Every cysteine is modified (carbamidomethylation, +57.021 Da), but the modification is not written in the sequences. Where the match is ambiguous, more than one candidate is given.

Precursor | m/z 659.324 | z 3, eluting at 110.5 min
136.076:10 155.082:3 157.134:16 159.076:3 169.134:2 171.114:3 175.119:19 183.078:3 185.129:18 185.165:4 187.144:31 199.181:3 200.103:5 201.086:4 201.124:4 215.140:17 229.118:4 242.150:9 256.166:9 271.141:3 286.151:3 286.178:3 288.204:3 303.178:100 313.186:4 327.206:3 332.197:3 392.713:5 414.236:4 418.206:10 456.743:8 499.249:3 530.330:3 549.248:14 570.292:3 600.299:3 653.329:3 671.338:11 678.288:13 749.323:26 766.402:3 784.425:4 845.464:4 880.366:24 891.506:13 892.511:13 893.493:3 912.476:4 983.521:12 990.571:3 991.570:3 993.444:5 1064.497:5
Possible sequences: {"TLAQADALQALMAEMDQR": "99%"}
Modifications: none | Calculated mass: 1974.9503 Da | Intensity explained: 77% | Protein: Adenylate kinase (adk, A1B049) | Location: 89-106 | Observed mass: 1974.950 Da | Stretches of unproven order: T1-L2, A5-D6
Explained peaks: 303.18 y2, 187.14 a2, 749.32 y6, 880.37 y7, 175.12 y1, 185.13 internal LA, 215.14 b2, 157.13 internal LA-CO, 549.25 y4, 678.29 y5, 983.52 b10, 671.34 b7, 418.21 y3, 242.15 internal LQ, 200.10 internal AQ, 1064.50 y9, 993.44 y8, 784.43 b8, 313.19 internal LAQ, 414.24 b4, 201.09 internal AE, 912.48 b9, 653.33 y11(2+), 766.40 b8-H2O, 600.30 b6, 286.18 b3, 183.08 internal AE-H2O, 271.14 internal AQA, 286.15 y2-NH3

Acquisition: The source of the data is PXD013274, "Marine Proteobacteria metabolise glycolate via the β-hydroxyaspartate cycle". This sample is of Paracoccus denitrificans PD1222 origin. The digest was prepared with trypsin. Acquired on Q Exactive.